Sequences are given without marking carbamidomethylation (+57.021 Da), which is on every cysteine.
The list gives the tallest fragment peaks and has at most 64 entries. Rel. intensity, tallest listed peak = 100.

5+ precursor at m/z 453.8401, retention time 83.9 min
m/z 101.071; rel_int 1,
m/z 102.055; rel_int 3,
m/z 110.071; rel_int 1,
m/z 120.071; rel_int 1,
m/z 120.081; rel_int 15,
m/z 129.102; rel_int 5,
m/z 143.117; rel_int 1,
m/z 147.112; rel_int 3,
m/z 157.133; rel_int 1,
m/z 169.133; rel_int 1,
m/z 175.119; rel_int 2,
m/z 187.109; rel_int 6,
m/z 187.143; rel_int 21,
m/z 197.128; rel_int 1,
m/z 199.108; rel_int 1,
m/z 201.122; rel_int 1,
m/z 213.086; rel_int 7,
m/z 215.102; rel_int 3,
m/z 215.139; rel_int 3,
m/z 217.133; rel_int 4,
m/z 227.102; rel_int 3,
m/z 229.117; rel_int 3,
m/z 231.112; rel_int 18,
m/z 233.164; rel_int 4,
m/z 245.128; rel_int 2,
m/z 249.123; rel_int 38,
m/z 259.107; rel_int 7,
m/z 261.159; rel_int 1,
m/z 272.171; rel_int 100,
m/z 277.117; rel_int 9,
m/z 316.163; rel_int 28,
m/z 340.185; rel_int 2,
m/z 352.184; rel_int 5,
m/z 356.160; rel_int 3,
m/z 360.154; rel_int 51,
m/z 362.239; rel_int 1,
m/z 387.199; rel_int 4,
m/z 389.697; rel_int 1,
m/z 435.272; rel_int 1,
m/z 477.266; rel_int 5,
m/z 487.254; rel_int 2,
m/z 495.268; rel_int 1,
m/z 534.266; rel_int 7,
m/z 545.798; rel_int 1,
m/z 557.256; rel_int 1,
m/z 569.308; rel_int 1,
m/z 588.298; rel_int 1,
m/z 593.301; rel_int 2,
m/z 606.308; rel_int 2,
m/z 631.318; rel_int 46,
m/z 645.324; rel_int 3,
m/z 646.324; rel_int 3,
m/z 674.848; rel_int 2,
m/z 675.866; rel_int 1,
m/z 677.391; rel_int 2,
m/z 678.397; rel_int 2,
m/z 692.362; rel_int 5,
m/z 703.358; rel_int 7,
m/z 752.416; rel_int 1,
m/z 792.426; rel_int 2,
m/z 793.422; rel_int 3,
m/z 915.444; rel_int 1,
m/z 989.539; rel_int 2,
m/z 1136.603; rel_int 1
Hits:
1) TIGDVLKHPELFPDPEDSKK, highly likely, 90%
Modified residues: none; Theoretical neutral mass: 2264.1689 Da; Error: -2.1 ppm; Bond coverage: 8 of 19; Order not fixed by the main ion series: T1-I2, G3-E10, L11-F12, P13-D14, S18-K19
Identified fragments: y1 147.112; y3 362.239; y4 477.266; y5 606.308; y6 703.358; y6 2+ 352.184; y8 915.444; y10 2+ 588.298; b2 215.139; b10 2+ 545.798; b12 2+ 675.866; y1-H2O 129.102; b2-H2O 197.128; a2 187.143; E immonium 102.055; H immonium 110.071; F immonium 120.081

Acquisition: Proteins were subjected to digestion with trypsin. The fragmentation method was HCD, and the measurements were made on Orbitrap Exploris 480.